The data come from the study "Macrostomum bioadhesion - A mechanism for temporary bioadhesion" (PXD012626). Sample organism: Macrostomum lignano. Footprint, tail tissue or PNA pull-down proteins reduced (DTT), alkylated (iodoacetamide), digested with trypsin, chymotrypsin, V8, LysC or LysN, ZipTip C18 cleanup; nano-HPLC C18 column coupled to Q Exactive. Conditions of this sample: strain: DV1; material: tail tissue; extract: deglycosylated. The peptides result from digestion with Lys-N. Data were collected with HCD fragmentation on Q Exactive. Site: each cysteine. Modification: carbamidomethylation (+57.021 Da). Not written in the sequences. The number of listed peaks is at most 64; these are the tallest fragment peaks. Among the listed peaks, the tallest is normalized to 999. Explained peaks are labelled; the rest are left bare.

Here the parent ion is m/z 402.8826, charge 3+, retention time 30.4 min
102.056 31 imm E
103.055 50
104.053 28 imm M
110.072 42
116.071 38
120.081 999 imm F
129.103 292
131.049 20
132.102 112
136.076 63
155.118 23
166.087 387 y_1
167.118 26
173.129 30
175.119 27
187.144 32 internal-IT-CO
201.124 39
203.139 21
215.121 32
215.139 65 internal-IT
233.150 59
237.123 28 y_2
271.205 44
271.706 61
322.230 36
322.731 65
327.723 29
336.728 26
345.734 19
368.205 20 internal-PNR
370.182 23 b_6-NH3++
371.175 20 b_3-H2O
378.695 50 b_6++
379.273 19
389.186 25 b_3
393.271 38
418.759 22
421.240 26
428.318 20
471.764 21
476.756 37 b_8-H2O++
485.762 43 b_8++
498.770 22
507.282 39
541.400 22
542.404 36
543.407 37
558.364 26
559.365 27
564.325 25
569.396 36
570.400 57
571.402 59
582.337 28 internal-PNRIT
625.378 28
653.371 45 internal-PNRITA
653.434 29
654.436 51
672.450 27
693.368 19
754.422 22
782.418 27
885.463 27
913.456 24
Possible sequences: {"KMEPNRITAF": "fairly high"}
PTMs: none; Theoretical neutral mass: 1205.6227 Da; Precursor error: +2.7 ppm; Explained intensity: 49%; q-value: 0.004; Observed mass: 1205.626 Da; Order taken from the database: K1-E3, P4-R6, I7-T8